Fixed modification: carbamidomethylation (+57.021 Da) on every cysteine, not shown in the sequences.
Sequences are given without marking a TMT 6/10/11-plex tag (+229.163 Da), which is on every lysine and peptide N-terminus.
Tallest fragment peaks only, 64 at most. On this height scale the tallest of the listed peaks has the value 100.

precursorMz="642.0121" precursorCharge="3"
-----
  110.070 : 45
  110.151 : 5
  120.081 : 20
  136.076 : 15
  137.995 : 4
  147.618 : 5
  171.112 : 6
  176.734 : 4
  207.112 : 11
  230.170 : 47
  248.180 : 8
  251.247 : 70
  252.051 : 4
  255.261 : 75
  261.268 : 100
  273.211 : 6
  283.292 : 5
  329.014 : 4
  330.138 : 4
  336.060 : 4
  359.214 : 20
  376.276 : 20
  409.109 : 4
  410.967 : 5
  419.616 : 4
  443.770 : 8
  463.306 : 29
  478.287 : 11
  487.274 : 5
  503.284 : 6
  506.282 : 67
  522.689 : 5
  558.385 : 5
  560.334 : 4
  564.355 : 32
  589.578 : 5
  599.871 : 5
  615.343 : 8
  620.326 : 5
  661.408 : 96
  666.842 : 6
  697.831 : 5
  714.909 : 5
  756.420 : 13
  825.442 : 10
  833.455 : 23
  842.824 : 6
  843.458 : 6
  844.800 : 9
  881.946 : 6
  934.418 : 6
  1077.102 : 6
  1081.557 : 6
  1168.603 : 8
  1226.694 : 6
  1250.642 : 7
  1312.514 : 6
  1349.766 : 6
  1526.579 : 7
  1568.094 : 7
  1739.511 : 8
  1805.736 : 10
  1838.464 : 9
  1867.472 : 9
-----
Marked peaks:
ion	m/z
y1 +K	376.276
y2 +S	463.306
y3 +T	564.355
y4 +P	661.408
y6 +GD	833.455
y8 +FT	1081.557
y9 +S	1168.603
b1 +E	359.214
b2 +F	506.282
b4 +HL	756.420
b5 +S	843.458
b5-H2O	825.442
a2	478.287
a3	615.343
imm H	110.070
imm F	120.081
intact tag	230.170
Candidate: EFHLSFTGDPTSK (confidence 99%)
Error: +0.1 ppm
Measured neutral mass: 1923.014 Da

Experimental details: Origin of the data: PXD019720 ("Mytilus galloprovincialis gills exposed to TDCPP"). The biological material was derived from Mytilus galloprovincialis. Peptides were produced with trypsin as the protease. Recorded on LTQ Orbitrap Elite.